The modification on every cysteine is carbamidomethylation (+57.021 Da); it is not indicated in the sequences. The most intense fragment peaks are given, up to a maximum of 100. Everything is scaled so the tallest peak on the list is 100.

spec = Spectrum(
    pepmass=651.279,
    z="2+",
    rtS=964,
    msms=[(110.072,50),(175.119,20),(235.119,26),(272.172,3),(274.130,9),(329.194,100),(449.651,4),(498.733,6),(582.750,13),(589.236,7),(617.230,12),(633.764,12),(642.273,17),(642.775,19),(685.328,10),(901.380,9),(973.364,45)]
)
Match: HPGSSEPGSDGPR + a sodium ion in place of a proton (+21.982 Da) (site open)
Posterior probability: 90%
Matched peaks: 110.072: imm H | 175.119: y1 | 235.119: b2 | 272.172: y2 | 274.130: b3-H2O | 329.194: y3 | 582.750: y12 2+ | 589.236: a6 | 617.230: b6 | 642.273: precursor-H2O 2+ | 642.775: precursor-H2O 2+ iso1 | 685.328: y7 | 973.364: b10

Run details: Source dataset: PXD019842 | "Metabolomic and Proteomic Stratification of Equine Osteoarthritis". This one is from Equus caballus. Sample details: material: synovial fluid; extract: native (no depletion). The sample was digested using trypsin. Which instrument? Q Exactive.